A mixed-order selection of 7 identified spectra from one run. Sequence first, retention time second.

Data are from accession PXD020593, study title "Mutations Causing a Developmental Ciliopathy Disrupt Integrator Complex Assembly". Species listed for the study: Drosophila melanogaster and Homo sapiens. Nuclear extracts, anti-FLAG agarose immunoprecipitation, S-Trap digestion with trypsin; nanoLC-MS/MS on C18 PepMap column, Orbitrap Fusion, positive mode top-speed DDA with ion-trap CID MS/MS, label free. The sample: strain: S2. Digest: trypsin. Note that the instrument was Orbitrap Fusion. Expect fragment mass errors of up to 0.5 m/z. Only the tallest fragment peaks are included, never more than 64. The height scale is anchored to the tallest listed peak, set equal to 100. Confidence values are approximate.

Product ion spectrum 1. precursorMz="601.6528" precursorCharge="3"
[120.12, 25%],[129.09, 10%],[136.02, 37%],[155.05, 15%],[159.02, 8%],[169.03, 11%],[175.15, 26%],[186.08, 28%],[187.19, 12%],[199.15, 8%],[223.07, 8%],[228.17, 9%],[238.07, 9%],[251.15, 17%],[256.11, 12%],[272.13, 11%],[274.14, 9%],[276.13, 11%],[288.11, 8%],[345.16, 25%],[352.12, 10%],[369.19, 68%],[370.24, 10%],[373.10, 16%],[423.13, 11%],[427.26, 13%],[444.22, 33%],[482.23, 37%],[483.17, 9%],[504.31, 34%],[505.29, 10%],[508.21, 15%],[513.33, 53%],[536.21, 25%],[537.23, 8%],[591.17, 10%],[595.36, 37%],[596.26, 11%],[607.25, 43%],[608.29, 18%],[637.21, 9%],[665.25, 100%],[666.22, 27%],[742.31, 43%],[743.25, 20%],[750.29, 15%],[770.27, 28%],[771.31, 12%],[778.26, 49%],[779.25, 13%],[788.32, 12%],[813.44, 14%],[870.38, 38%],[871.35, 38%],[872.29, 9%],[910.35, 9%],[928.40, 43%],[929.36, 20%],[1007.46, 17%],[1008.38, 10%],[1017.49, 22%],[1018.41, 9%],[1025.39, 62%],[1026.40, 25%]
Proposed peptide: HLDGIELPGTYYVGIR
Confidence: firm, 99%
What each peak is:
136.02  immonium Y
175.15  y_1+
223.07  a_2+
251.15  b_2+
288.11  y_2+
345.16  y_3+
423.13  b_4+
444.22  y_4+
508.21  a_5+ or b_10-H2O++
513.33  y_9++
536.21  b_5+
537.23  b_5+ 13C
607.25  y_5+
608.29  y_5+ 13C
637.21  a_6+
665.25  b_6+
666.22  b_6+ 13C
750.29  a_7+
770.27  y_6+
771.31  y_6+ 13C
778.26  b_7+
779.25  b_7+ 13C
871.35  y_7+
872.29  y_7+ 13C
910.35  y_8-H2O+
928.40  y_8+
929.36  y_8+ 13C
1007.46  y_9-H2O+
1008.38  y_9-H2O+ 13C
1025.39  y_9+
1026.40  y_9+ 13C
Retention time: 27.6 min

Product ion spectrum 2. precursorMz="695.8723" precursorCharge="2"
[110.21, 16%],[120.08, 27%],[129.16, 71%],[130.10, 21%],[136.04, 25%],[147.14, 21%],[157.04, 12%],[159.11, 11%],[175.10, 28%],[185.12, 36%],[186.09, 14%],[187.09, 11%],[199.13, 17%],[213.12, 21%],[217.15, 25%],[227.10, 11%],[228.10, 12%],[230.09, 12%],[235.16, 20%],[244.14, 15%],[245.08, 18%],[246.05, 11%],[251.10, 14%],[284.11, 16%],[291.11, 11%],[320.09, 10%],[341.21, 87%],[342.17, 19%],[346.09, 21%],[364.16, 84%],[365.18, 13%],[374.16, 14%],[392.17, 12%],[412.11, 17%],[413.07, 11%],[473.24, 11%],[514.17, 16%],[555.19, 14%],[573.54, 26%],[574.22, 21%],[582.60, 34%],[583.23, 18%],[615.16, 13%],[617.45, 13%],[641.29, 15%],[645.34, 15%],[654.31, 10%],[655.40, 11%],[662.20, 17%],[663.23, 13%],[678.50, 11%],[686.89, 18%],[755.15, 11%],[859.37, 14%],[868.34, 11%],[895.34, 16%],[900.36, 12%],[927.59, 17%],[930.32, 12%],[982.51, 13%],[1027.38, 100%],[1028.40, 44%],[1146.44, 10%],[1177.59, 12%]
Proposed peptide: ILHPFEVYTSGK
Confidence: firm, 99%
What each peak is:
110.21  immonium H
120.08  immonium F
129.16  y_1-H2O+
136.04  immonium Y
147.14  y_1+
199.13  a_2+
227.10  b_2+
291.11  y_3+
346.09  b_3-H2O+
364.16  b_3+
365.18  b_3+ 13C
374.16  y_4-H2O+
392.17  y_4+
514.17  y_9++
555.19  y_5+
582.60  y_10++
654.31  y_6+
686.89  prec-H2O++
930.32  y_8+
1027.38  y_9+
1028.40  y_9+ 13C
Retention time: 19.8 min

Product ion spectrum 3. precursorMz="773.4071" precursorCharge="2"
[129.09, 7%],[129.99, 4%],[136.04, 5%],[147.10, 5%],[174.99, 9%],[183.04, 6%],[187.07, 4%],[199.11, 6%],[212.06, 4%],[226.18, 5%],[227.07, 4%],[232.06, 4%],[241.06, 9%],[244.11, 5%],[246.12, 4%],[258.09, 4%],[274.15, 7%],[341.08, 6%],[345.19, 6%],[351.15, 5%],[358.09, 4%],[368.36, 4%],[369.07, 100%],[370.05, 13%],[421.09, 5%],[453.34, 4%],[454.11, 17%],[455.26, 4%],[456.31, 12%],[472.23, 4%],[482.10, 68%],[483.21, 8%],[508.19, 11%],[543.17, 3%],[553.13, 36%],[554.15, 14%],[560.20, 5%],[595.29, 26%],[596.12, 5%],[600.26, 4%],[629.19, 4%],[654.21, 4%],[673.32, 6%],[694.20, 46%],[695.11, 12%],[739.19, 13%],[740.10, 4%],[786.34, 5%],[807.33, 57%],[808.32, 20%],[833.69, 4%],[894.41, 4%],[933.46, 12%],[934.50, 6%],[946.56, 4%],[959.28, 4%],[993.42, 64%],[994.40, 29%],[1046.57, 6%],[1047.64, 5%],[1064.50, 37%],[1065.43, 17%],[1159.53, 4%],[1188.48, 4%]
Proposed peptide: (pyro)-QEQLAWIVSYAVR
Confidence: firm, 99%
What each peak is:
136.04  immonium Y
174.99  y_1+
241.06  b_2+
274.15  y_2+
341.08  a_3+
345.19  y_3+
351.15  b_3-H2O+
369.07  b_3+
370.05  b_3+ 13C
454.11  a_4+
482.10  b_4+
483.21  b_4+ 13C
508.19  y_4+
553.13  b_5+
554.15  b_5+ 13C
595.29  y_5+
596.12  y_5+ 13C
694.20  y_6+
695.11  y_6+ 13C
739.19  b_6+
740.10  b_6+ 13C
807.33  y_7+
808.32  y_7+ 13C
933.46  b_8-H2O+
993.42  y_8+
994.40  y_8+ 13C
1064.50  y_9+
1065.43  y_9+ 13C
1159.53  y_10-H2O+
Retention time: 40.9 min

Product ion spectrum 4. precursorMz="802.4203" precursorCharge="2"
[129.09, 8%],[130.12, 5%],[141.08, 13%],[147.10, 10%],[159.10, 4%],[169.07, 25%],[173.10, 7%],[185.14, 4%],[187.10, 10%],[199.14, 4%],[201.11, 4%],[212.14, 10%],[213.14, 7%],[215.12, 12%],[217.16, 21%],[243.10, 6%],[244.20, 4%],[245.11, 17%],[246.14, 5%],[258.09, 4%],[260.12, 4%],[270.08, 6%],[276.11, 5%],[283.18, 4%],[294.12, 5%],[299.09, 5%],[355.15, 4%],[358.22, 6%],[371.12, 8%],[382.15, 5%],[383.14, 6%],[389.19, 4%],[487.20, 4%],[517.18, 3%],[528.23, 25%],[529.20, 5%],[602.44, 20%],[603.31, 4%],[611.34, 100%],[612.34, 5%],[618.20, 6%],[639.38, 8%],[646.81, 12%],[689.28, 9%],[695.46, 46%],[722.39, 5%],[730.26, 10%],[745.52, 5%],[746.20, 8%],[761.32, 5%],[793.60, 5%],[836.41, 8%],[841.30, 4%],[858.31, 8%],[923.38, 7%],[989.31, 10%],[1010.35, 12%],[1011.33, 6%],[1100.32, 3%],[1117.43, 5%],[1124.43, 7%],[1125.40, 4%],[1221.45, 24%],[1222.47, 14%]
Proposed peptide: LTPAPNSSFATQLEK
Confidence: firm, 99%
What each peak is:
129.09  y_1-H2O+
147.10  y_1+
187.10  a_2+
215.12  b_2+
258.09  y_2-H2O+
276.11  y_2+
294.12  b_3-H2O+
355.15  a_4+
371.12  y_3-H2O+
383.14  b_4+
389.19  y_3+
517.18  y_4+
602.44  y_11-H2O++
611.34  y_11++
618.20  y_5+
646.81  y_12++
689.28  y_6+
695.46  y_13++
836.41  y_7+
923.38  y_8+
1010.35  y_9+
1011.33  y_9+ 13C
1124.43  y_10+
1125.40  y_10+ 13C
1221.45  y_11+
1222.47  y_11+ 13C
Retention time: 21.1 min

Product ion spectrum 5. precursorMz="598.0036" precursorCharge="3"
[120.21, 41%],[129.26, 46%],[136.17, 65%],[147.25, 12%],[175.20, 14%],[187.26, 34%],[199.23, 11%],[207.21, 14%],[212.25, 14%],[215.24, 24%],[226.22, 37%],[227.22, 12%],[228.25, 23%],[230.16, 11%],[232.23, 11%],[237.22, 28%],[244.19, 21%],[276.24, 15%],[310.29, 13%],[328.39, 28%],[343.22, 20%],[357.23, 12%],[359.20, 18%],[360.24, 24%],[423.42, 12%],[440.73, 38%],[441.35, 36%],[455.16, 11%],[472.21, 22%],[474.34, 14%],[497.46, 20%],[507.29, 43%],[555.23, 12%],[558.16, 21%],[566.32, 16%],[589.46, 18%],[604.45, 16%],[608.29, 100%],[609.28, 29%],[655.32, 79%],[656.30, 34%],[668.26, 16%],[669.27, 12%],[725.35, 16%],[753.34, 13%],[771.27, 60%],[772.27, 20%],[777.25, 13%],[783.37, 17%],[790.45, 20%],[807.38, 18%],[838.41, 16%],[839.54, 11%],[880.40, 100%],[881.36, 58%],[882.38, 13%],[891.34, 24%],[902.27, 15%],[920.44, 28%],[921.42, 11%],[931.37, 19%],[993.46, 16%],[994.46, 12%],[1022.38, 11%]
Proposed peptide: INDEITIIPQPASKPR
Confidence: firm, 99%
What each peak is:
175.20  y_1+
228.25  b_2+
244.19  y_4++
328.39  y_6++
343.22  b_3+
440.73  y_8++
455.16  b_4-NH3+
472.21  b_4+
497.46  y_9++
558.16  y_5+
604.45  y_11++
655.32  y_6+
656.30  y_6+ 13C
668.26  b_6-H2O+
725.35  y_13++
783.37  y_7+
880.40  y_8+
881.36  y_8+ 13C
993.46  y_9+
994.46  y_9+ 13C
Retention time: 20.7 min

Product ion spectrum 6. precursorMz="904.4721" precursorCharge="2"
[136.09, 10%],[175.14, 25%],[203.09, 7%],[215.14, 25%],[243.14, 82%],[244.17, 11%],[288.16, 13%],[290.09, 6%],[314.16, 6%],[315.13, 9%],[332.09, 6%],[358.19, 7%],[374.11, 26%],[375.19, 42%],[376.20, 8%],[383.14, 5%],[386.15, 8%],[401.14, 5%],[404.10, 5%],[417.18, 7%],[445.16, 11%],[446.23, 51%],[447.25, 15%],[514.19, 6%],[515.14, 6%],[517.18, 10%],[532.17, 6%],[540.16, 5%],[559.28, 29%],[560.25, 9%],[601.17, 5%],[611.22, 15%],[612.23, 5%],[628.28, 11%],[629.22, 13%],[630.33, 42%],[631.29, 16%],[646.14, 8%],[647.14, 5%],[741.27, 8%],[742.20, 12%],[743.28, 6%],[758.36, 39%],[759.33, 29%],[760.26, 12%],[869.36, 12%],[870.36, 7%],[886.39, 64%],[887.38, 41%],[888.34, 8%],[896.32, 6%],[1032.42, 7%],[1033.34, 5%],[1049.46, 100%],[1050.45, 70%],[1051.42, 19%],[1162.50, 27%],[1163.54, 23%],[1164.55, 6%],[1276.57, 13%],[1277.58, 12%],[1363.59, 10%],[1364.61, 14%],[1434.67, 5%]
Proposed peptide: LEMASNLYQQALASLR
Confidence: firm, 99%
What each peak is:
136.09  immonium Y
175.14  y_1+
215.14  a_2+
243.14  b_2+
288.16  y_2+
358.19  y_3-NH3+
374.11  b_3+
375.19  y_3+
376.20  y_3+ 13C
417.18  a_4+
445.16  b_4+
446.23  y_4+
447.25  y_4+ 13C
514.19  b_5-H2O+
515.14  b_5-NH3+
532.17  b_5+
559.28  y_5+
560.25  y_5+ 13C
628.28  b_6-H2O+
629.22  b_6-NH3+
630.33  y_6+
631.29  y_6+ 13C
646.14  b_6+
741.27  b_7-H2O+
742.20  b_7-NH3+
743.28  b_7-NH3+ 13C
758.36  y_7+
759.33  b_7+
760.26  b_7+ 13C
869.36  y_8-NH3+
870.36  y_8-NH3+ 13C
886.39  y_8+
887.38  y_8+ 13C
1049.46  y_9+
1162.50  y_10+
1163.54  y_10+ 13C
1276.57  y_11+
1277.58  y_11+ 13C
1363.59  y_12+
1434.67  y_13+
Retention time: 31.8 min

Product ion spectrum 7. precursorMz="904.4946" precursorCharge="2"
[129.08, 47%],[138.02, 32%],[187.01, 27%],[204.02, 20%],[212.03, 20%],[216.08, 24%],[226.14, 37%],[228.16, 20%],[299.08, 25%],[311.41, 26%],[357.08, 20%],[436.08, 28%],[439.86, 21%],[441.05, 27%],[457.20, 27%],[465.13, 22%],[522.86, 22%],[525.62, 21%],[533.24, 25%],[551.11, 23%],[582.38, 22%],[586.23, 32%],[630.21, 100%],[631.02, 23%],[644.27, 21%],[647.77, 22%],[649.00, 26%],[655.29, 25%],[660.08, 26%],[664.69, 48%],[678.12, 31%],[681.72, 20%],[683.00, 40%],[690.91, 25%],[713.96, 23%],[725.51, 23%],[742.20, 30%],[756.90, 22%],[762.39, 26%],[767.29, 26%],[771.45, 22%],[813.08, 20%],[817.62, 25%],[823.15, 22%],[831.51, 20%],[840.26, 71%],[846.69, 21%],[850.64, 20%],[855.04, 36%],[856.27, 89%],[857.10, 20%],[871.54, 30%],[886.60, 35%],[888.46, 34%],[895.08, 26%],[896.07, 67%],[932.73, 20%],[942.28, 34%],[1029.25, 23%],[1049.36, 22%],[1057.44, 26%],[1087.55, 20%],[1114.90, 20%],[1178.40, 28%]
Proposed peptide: KPLPDNVSVVEPKEEK
Confidence: firm, 99%
What each peak is:
129.08  y_1-H2O+
226.14  b_2+
436.08  b_4+
522.86  y_9++
533.24  y_4+ or b_5-H2O+
551.11  b_5+
630.21  y_5+
631.02  y_5+ 13C
742.20  y_6-NH3+
831.51  b_15++ or y_15-H2O++
840.26  y_15++
1049.36  b_10+
1178.40  b_11+
Retention time: 15.0 min